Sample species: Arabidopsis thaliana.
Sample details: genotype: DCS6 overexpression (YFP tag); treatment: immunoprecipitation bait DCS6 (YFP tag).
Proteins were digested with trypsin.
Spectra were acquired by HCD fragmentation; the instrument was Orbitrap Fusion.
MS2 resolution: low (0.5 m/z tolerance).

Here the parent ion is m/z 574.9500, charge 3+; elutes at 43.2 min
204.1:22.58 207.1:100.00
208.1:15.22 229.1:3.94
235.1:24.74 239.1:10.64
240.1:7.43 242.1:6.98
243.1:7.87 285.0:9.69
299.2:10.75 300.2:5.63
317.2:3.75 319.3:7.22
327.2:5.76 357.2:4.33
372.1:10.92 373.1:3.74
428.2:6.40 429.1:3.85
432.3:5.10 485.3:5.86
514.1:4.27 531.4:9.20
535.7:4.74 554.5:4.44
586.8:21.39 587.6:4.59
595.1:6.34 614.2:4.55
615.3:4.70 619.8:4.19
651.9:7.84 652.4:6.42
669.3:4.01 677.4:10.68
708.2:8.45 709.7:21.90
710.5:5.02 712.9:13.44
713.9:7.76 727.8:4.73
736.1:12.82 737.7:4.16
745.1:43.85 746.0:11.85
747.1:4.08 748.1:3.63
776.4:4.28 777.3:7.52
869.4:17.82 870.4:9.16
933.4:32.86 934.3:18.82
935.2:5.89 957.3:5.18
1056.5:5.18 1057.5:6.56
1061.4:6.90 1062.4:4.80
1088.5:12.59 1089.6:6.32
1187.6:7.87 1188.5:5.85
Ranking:
1. SFADLQKPQM[Oxidation]ELDGK | 0.99
Modified residues: oxidation on M10
Chemical formula: C74H119N19O26S
Precursor error: -0.7 ppm
Bond coverage: 9 of 14
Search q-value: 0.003
Termini: one end was not made by the enzyme
Order not shown by the fragments: S1-F2, L5-Q6, P8-Q9, M10-E11, G14-K15
Explained peaks:
204.1 → y(2)
319.3 → y(3)
432.3 → y(4)
708.2 → y(6)
933.4 → y(8)
1061.4 → y(9)
531.4 → y(9) 2+
651.9 → y(11) 2+
709.7 → y(12) 2+
745.1 → y(13) 2+
235.1 → b(2)
736.1 → y(13)-H2O 2+
869.4 → b(8)-H2O
207.1 → a(2)
586.8 → y(10)-NH3 2+ or y(10)-H2O 2+
870.4 → b(8)-H2O iso1
934.3 → y(8) iso1
1062.4 → y(9) iso1